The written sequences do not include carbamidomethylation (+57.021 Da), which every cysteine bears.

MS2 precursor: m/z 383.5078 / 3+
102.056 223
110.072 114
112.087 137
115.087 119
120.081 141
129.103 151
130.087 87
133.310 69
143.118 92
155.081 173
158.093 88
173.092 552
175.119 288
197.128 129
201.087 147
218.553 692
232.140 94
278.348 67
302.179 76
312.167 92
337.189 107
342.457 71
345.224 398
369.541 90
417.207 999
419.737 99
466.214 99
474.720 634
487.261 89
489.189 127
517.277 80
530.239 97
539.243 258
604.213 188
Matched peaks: 102.056: imm. E, 112.087: imm. R-NH3, 158.093: y1-NH3, 173.092: a2, 175.119: y1, 201.087: b2, 232.140: y2, 337.189: y6++, 345.224: y3, 417.207: y7++, 474.720: y8++, 489.189: internal-DCRG, 517.277: y5, 530.239: y9-H2O++, 539.243: y9++
First choice: AEDCRGDIGR [very high, 99%]
Chemical formula: C43H73N17O18S; Precursor error: -2.1 ppm; Explained intensity: 62%; Bonds covered: 8 of 9; From protein: ELAV-like protein 1 (ELAVL1, Q15717); Precursor neutral mass: 1147.502 Da; Peptide ends: one end was not made by the enzyme; Residues whose order the peaks leave open: G6-D7

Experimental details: The sample originates from Homo sapiens. Experimental condition: material: CD4+ T helper cells (TH0 culture); treatment: UV crosslinking; extract: oligo-dT RNA interactome capture eluate, RNase treated. The peptides come from proteins digested with trypsin. Instrument = Q Exactive HF; fragmentation = HCD.